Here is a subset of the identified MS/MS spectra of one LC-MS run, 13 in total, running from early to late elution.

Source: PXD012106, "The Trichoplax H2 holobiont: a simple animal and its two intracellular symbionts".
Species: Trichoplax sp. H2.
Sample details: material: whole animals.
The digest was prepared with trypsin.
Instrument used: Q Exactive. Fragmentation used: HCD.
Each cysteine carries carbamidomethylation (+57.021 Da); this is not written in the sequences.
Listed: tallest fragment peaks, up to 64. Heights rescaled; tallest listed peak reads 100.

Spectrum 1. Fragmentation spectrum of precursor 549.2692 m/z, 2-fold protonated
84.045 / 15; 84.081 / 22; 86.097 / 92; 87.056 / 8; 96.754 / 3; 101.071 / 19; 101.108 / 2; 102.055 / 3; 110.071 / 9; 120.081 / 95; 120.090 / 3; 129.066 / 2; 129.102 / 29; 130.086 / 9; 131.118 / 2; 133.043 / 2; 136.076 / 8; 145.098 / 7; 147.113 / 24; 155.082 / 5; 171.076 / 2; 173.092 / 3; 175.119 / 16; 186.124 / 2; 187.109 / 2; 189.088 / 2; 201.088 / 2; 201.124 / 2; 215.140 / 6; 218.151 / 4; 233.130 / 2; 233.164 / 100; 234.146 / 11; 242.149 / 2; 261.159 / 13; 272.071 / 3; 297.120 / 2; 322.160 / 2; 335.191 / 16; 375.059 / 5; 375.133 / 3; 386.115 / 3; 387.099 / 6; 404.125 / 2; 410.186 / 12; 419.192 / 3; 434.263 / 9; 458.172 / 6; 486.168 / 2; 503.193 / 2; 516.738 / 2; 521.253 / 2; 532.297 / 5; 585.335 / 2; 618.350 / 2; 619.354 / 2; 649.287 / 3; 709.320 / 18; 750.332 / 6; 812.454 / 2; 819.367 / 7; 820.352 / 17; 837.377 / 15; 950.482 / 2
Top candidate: FIQCDVTSK, probability 99%
Modifications: only the fixed ones; Elemental formula: C47H76N12O16S
Fragment annotation: 84.045 -> immonium Q-NH3, 84.081 -> immonium K-NH3, 86.097 -> immonium L/I, 101.071 -> immonium Q, 101.108 -> immonium K, 120.081 -> immonium F, 129.102 -> y1-H2O, 130.086 -> y1-NH3, 133.043 -> immonium C(cam), 147.113 -> y1, 171.076 -> internal TS-H2O, 189.088 -> internal TS, 201.124 -> internal VT, 233.164 -> a2, 234.146 -> y2, 242.149 -> internal IQ, 261.159 -> b2, 335.191 -> y3, 375.133 -> internal CDV, 404.125 -> internal QCD, 410.186 -> y7-H2O++, 419.192 -> y7++, 434.263 -> y4, 503.193 -> internal QCDV, 709.320 -> y6, 819.367 -> y7-H2O, 820.352 -> y7-NH3, 837.377 -> y7

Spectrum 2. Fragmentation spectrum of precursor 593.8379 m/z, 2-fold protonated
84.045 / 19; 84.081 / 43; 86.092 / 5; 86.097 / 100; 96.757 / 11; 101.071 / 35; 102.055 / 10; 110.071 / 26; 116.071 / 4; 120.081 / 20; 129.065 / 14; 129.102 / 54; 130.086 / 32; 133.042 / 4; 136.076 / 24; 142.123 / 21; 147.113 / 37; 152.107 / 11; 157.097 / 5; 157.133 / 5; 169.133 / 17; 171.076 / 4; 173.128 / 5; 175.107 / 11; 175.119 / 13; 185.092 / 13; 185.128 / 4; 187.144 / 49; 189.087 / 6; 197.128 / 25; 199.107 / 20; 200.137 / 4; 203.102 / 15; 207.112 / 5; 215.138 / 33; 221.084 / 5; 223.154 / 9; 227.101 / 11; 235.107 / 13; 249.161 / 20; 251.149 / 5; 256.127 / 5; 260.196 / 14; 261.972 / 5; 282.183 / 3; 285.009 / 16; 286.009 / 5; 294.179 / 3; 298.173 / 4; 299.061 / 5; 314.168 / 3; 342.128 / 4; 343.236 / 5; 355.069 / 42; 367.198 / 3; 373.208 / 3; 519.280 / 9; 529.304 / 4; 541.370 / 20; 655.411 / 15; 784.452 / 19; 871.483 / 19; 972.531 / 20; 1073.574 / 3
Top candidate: LTTSENPAILK, probability 99%
Modifications: none; Elemental formula: C52H91N13O18
Fragment annotation: 84.045 -> immonium E-H2O, 84.081 -> immonium K-NH3, 86.097 -> immonium L/I, 102.055 -> immonium E, 129.102 -> y1-H2O, 130.086 -> y1-NH3, 147.113 -> y1, 187.144 -> a2, 197.128 -> b2-H2O, 215.138 -> b2, 260.196 -> y2, 282.183 -> internal PAI, 298.173 -> b3-H2O, 541.370 -> y5, 655.411 -> y6, 784.452 -> y7, 871.483 -> y8, 972.531 -> y9, 1073.574 -> y10

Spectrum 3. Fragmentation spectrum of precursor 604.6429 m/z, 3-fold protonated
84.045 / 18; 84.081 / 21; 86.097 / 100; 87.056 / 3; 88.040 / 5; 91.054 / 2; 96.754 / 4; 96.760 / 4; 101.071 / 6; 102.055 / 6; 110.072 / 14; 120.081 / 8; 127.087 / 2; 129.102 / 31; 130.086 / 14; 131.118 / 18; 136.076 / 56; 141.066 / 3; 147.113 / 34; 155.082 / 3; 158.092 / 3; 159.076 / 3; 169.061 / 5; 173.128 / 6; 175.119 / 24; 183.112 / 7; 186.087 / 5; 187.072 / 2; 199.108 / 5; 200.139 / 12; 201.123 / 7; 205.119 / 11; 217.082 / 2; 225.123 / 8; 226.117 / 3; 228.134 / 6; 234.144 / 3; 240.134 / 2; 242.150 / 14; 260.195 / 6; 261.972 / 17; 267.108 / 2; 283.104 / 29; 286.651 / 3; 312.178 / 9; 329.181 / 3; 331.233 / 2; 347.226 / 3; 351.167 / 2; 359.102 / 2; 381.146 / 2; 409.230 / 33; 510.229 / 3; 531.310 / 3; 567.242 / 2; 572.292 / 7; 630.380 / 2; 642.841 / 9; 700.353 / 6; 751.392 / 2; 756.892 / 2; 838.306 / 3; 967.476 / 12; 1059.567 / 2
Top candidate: QGNLDGPAADDKVAEAIK, probability 99%
Modifications: none; Elemental formula: C76H126N22O29
Fragment annotation: 84.045 -> immonium E-H2O, 84.081 -> immonium K-NH3, 86.097 -> immonium L/I, 87.056 -> immonium N, 88.040 -> immonium D, 101.071 -> a1, 102.055 -> immonium E, 129.102 -> y1-H2O, 130.086 -> y1-NH3, 147.113 -> y1, 158.092 -> a2, 169.061 -> b2-NH3, 186.087 -> b2, 226.117 -> internal GPA, 240.134 -> internal PAA, 260.195 -> y2, 283.104 -> b3-NH3, 331.233 -> y3, 510.229 -> b5-H2O, 531.310 -> y5, 630.380 -> y6, 642.841 -> y13++, 700.353 -> y14++, 756.892 -> y15++, 1059.567 -> y10

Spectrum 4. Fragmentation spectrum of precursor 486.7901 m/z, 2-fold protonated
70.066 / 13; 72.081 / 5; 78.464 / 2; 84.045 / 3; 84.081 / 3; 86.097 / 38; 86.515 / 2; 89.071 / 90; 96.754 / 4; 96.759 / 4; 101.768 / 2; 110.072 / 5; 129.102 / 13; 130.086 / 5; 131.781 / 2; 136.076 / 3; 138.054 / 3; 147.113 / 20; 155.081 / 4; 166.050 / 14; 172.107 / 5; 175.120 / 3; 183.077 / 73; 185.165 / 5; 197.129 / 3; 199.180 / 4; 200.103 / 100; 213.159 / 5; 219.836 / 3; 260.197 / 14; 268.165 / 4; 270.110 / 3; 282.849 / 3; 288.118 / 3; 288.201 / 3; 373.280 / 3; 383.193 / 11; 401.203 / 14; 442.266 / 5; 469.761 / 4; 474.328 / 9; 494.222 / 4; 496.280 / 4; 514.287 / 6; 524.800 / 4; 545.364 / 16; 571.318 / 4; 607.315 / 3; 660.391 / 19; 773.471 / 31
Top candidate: AQLDATLIK, probability 99%
Modifications: none; Elemental formula: C43H77N11O14
Fragment annotation: 84.045 -> immonium Q-NH3, 84.081 -> immonium K-NH3, 86.097 -> immonium L/I, 129.102 -> y1-H2O, 130.086 -> y1-NH3, 147.113 -> y1, 172.107 -> a2, 183.077 -> b2-NH3, 200.103 -> b2, 260.197 -> y2, 270.110 -> internal DAT-H2O, 288.118 -> internal DAT, 373.280 -> y3, 401.203 -> internal LDAT, 442.266 -> y8-H2O++, 474.328 -> y4, 545.364 -> y5, 660.391 -> y6, 773.471 -> y7

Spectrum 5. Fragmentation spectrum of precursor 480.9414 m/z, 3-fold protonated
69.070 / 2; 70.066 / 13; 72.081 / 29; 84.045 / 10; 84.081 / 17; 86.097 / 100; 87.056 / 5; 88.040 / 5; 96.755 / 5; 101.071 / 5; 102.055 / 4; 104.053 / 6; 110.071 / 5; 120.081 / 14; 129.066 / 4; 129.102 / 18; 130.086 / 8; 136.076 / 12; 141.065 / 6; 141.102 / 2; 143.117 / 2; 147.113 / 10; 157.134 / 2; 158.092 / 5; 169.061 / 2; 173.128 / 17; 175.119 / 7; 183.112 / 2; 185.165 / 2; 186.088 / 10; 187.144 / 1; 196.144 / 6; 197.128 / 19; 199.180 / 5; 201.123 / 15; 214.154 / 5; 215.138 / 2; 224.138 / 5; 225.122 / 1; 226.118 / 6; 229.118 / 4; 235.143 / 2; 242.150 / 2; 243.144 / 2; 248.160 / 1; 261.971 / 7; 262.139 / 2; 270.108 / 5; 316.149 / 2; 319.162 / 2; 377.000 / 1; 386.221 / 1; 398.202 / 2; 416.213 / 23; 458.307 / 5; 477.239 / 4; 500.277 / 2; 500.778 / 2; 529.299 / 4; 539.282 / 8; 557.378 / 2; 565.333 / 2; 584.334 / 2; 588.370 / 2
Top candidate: QLSLDINKLPGDK, probability 99%
Modifications: none; Elemental formula: C63H109N17O21
Fragment annotation: 70.066 -> immonium P, 84.045 -> immonium Q-NH3, 84.081 -> immonium K-NH3, 86.097 -> immonium L/I, 87.056 -> immonium N, 88.040 -> immonium D, 101.071 -> a1, 129.102 -> y1-H2O, 130.086 -> y1-NH3, 147.113 -> y1, 214.154 -> a2, 224.138 -> b2-H2O, 225.122 -> b2-NH3, 242.150 -> b2, 262.139 -> y2, 270.108 -> internal PGD, 316.149 -> internal SLD, 319.162 -> y3, 386.221 -> y7++, 398.202 -> y4-H2O, 416.213 -> y4, 500.277 -> y9++, 500.778 -> y9++ 13C, 529.299 -> y5, 539.282 -> b5-H2O

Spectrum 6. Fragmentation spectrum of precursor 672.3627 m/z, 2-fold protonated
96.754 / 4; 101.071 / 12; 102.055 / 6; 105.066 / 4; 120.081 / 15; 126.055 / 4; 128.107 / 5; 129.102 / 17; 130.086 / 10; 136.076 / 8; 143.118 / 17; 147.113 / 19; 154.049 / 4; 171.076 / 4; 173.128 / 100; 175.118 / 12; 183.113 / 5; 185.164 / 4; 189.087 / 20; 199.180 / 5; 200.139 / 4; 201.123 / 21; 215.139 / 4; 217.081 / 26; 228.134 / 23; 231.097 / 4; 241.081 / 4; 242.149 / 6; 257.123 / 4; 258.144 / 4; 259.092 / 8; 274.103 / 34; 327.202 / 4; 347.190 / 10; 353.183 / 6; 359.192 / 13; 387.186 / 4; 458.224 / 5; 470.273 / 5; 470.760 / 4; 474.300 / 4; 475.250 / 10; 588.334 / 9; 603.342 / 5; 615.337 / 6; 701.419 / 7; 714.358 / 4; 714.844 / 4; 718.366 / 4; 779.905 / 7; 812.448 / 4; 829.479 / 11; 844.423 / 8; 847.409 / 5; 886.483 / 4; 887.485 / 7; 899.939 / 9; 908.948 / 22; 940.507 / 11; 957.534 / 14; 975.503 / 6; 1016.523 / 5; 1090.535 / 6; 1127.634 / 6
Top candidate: SEGIQQLLQAEK, probability 99%
Modifications: none; Elemental formula: C57H98N16O21
Fragment annotation: 101.071 -> immonium Q, 102.055 -> immonium E, 129.102 -> y1-H2O, 130.086 -> y1-NH3, 147.113 -> y1, 189.087 -> a2, 217.081 -> b2, 258.144 -> y2-H2O, 274.103 -> b3, 347.190 -> y3, 359.192 -> a4, 387.186 -> b4, 458.224 -> y4-NH3, 470.760 -> y8-NH3++, 475.250 -> y4, 588.334 -> y5, 701.419 -> y6, 812.448 -> y7-NH3, 829.479 -> y7, 940.507 -> y8-NH3, 957.534 -> y8, 1127.634 -> y10
Probable second peptide in the scan: SIEEIQNLDKEDESLVR [z=3] - 175.118 -> y1, 201.123 -> b2, 474.300 -> y4, 603.342 -> y5, 847.409 -> y7, 975.503 -> y8, 1090.535 -> y9

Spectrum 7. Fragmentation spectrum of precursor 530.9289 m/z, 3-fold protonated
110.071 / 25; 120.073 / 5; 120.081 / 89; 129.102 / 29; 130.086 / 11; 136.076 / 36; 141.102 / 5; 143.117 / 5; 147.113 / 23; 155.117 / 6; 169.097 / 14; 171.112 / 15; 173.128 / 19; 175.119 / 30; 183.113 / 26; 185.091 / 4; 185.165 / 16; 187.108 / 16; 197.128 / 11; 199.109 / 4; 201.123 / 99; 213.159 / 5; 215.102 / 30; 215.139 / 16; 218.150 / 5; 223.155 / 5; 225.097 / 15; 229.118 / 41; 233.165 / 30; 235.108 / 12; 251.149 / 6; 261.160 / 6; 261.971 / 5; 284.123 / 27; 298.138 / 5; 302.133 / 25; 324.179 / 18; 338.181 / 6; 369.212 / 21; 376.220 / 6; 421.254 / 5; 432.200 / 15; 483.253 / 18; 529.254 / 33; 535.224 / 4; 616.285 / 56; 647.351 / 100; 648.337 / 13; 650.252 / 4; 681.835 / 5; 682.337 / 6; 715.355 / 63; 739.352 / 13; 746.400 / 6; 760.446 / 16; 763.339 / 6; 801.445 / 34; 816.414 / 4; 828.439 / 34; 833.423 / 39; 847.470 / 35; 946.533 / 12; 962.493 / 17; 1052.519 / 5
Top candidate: IDFYSHLVSPPCR, probability 99%
Modifications: only the fixed ones; Elemental formula: C72H107N19O20S
Fragment annotation: 110.071 -> immonium H, 120.081 -> immonium F, 136.076 -> immonium Y, 169.097 -> internal VS-H2O, 175.119 -> y1, 185.091 -> internal SP, 185.165 -> internal LV-CO, 187.108 -> internal VS, 201.123 -> a2, 213.159 -> internal LV, 223.155 -> internal HL-CO, 225.097 -> internal SH, 229.118 -> b2, 251.149 -> internal HL, 338.181 -> internal SHL, 432.200 -> y3, 483.253 -> y8++, 529.254 -> y4, 616.285 -> y5, 681.835 -> y11++, 682.337 -> y11++ 13C, 715.355 -> y6, 739.352 -> y12++, 763.339 -> b6, 828.439 -> y7, 1052.519 -> y9
Probable second peptide in the scan: VDSLPEVFR [z=2] - 215.102 -> b2, 302.133 -> b3, 421.254 -> y3, 647.351 -> y5, 847.470 -> y7, 962.493 -> y8

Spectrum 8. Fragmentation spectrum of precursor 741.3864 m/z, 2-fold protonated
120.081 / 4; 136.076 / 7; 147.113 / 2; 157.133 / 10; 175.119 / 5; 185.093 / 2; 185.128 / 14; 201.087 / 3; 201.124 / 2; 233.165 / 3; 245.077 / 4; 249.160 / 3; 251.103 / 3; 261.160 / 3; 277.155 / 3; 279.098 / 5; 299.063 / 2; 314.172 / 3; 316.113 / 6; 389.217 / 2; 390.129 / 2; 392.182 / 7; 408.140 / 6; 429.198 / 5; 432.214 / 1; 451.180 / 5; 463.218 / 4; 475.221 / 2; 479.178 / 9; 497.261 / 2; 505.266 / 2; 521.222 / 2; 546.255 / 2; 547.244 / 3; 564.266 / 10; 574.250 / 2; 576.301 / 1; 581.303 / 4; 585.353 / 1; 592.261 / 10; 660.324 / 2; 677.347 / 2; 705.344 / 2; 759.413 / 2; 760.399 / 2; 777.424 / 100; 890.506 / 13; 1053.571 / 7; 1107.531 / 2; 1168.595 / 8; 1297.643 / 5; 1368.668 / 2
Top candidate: IAEDYIPVSATFR, probability 99%
Modifications: none; Elemental formula: C68H104N16O21
Fragment annotation: 120.081 -> immonium F, 136.076 -> immonium Y, 157.133 -> a2, 175.119 -> y1, 185.128 -> b2, 201.087 -> internal AE, 245.077 -> internal ED, 249.160 -> internal YI-CO, 251.103 -> internal DY-CO, 277.155 -> internal YI, 279.098 -> internal DY, 314.172 -> b3, 316.113 -> internal AED, 389.217 -> y7++, 390.129 -> internal EDY-H2O, 392.182 -> internal DYI, 408.140 -> internal EDY, 429.198 -> b4, 479.178 -> internal AEDY, 521.222 -> internal EDYI, 564.266 -> a5, 574.250 -> b5-H2O, 581.303 -> y5, 592.261 -> b5, 677.347 -> a6, 705.344 -> b6, 759.413 -> y7-H2O, 760.399 -> y7-NH3, 777.424 -> y7, 890.506 -> y8, 1053.571 -> y9, 1168.595 -> y10, 1297.643 -> y11, 1368.668 -> y12

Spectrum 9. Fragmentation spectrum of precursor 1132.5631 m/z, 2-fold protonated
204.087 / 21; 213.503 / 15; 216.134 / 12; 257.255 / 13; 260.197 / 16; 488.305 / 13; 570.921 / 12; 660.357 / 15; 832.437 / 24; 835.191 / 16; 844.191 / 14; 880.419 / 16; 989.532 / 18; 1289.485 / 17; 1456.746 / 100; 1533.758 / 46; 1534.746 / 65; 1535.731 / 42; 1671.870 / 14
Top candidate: AESSAFSKPNAWGVTAGDDLLK, probability 90%
Modifications: none; Elemental formula: C100H154N26O34
Fragment annotation: 216.134 -> internal SK, 260.197 -> y2, 488.305 -> y4, 660.357 -> y6, 832.437 -> y8, 1456.746 -> y14, 1671.870 -> y16

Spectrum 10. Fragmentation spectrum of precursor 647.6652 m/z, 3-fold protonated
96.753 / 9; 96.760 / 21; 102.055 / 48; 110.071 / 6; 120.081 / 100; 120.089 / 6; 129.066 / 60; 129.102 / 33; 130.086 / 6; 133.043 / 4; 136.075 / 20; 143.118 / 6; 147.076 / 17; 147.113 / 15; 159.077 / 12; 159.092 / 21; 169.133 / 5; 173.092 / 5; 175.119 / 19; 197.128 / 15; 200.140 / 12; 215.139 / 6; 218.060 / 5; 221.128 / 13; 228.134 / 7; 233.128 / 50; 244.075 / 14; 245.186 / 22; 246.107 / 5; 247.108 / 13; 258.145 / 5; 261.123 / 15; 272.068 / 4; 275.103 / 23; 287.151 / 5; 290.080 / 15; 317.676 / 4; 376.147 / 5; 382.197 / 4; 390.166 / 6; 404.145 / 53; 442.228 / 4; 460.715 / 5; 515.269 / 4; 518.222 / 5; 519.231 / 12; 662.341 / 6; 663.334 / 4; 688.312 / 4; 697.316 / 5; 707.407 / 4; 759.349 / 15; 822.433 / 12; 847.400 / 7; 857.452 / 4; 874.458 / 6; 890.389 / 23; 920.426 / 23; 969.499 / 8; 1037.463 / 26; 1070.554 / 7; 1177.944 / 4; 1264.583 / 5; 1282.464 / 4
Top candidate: TGSPVVCGITFDGLNIYK, probability 90%
Modifications: only the fixed ones; Elemental formula: C87H137N21O27S
Fragment annotation: 120.081 -> immonium F, 129.102 -> y1-H2O, 130.086 -> y1-NH3, 133.043 -> immonium C(cam), 136.075 -> immonium Y, 147.076 -> y2-NH3++, 147.113 -> y1, 159.077 -> b2, 246.107 -> b3, 442.228 -> b5, 707.407 -> y6, 822.433 -> y7, 969.499 -> y8, 1070.554 -> y9
Probable second peptide in the scan: ECPYEAGVFMANHFDR [z=3] - 175.119 -> y1, 290.080 -> b2, 688.312 -> y5, 759.349 -> y6, 890.389 -> y7, 1037.463 -> y8, 1264.583 -> y11

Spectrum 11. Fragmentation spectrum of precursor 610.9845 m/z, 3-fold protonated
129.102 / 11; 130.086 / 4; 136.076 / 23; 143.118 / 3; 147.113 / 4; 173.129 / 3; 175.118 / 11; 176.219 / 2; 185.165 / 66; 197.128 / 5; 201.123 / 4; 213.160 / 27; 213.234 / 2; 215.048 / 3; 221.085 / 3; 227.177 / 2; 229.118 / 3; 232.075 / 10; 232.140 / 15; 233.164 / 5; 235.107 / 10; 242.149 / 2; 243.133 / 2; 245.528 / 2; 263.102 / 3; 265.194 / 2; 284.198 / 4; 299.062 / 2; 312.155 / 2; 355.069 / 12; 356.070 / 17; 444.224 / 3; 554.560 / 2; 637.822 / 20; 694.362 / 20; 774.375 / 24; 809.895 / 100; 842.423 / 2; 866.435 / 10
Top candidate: VIACIGELLSEREEGR, probability 90%
Modifications: only the fixed ones; Elemental formula: C76H131N23O27S
Fragment annotation: 173.129 -> internal LS-CO, 175.118 -> y1, 185.165 -> a2, 201.123 -> internal LS, 213.160 -> b2, 227.177 -> internal LL, 232.075 -> internal AC, 232.140 -> y2, 243.133 -> internal EL, 284.198 -> b3, 444.224 -> b4, 637.822 -> y11++, 694.362 -> y12++, 774.375 -> y13++, 809.895 -> y14++, 866.435 -> y15++

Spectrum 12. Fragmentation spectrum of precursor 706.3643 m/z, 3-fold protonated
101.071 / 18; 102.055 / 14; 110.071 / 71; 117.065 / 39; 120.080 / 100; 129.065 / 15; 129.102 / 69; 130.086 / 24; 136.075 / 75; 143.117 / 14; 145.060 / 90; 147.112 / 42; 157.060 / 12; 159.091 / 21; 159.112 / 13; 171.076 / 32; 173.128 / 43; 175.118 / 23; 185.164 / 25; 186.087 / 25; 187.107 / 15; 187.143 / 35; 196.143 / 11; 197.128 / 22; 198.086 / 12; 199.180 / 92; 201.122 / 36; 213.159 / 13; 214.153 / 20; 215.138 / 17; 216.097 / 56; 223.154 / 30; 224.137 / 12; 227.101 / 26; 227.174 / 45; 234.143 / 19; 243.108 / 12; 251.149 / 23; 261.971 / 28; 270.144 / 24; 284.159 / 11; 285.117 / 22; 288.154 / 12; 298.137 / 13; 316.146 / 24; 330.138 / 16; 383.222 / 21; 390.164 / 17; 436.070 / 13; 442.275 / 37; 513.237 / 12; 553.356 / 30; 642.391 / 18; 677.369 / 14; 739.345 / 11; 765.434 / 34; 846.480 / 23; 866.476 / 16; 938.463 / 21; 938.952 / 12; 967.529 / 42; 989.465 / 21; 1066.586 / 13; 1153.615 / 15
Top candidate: QLWDGRESEAVGFSIPLGR, probability 90%
Modifications: none; Elemental formula: C94H145N27O29
Fragment annotation: 101.071 -> a1, 102.055 -> immonium E, 120.080 -> immonium F, 159.091 -> immonium W, 175.118 -> y1, 214.153 -> a2, 224.137 -> b2-H2O, 442.275 -> y4, 642.391 -> y6, 739.345 -> b6-NH3, 846.480 -> y8, 938.463 -> y17++

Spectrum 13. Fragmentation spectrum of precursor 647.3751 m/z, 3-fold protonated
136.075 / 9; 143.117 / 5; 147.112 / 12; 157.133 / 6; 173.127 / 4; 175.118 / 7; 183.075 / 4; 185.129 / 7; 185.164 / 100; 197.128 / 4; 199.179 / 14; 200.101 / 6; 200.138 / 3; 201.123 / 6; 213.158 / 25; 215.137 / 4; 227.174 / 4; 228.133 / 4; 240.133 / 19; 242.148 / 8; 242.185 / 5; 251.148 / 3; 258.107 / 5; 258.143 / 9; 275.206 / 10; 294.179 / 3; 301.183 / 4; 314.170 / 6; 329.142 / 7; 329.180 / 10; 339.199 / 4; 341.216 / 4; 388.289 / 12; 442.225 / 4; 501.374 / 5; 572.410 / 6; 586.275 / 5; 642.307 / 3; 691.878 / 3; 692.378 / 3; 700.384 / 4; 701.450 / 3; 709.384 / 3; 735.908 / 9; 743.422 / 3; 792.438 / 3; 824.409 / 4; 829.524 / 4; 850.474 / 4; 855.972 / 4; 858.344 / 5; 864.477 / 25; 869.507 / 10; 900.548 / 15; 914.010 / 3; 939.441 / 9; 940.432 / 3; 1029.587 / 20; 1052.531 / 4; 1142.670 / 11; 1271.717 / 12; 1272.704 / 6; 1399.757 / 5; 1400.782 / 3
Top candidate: LVGSLAQEIEAQEAILKK, probability 99%
Modifications: none; Elemental formula: C86H150N22O28
Fragment annotation: 147.112 -> y1, 157.133 -> internal LA-CO, 173.127 -> internal SL-CO, 185.129 -> internal LA, 185.164 -> a2, 199.179 -> internal IL-CO, 200.101 -> internal AQ, 201.123 -> internal SL, 213.158 -> b2, 227.174 -> internal IL, 240.133 -> internal GSL-H2O, 242.185 -> a3, 258.107 -> internal QE, 258.143 -> internal GSL, 275.206 -> y2, 314.170 -> internal IEA, 329.142 -> internal AQE, 329.180 -> internal GSLA, 339.199 -> b4-H2O, 388.289 -> y3, 442.225 -> internal LAQE, 501.374 -> y4, 572.410 -> y5, 691.878 -> y12-NH3++, 692.378 -> y12-NH3++ 13C, 700.384 -> y12++, 701.450 -> y6, 735.908 -> y13++, 864.477 -> y16++, 900.548 -> y8, 914.010 -> y17++, 1029.587 -> y9, 1142.670 -> y10, 1271.717 -> y11